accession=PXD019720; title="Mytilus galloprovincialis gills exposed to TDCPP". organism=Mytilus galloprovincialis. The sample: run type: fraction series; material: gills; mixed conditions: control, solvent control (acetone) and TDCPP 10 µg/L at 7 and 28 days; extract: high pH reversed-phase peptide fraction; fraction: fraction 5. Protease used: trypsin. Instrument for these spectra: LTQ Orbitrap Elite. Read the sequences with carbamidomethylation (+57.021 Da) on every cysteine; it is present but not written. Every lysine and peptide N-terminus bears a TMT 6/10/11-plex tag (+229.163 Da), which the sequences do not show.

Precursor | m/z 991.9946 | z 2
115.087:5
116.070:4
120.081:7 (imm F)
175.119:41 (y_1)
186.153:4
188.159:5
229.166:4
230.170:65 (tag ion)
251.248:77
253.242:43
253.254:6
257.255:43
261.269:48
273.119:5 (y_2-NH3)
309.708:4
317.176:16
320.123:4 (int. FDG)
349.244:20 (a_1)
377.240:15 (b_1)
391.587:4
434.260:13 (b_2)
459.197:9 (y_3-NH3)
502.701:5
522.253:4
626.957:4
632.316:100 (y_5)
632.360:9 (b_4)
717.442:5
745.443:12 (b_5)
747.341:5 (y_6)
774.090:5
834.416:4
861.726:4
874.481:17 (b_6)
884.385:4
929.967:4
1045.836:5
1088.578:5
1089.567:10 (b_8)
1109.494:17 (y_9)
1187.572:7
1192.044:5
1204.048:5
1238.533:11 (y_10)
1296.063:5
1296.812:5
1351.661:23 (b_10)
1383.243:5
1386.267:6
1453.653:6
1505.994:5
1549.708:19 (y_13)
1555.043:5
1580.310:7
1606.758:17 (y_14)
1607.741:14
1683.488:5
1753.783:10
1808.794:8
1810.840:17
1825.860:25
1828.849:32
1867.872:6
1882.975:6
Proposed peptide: FGPTLETNFDGVWDR
Certainty: 99%
Other candidates: none found
Modifications: only the fixed ones
Elemental formula: C88[13C]4H132N21[15N]O27
Calculated mass: 1981.9737 Da
Cleavages seen: 9 of 14
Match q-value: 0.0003
Order taken from the database: P3-T4, T7-N8, G11-D14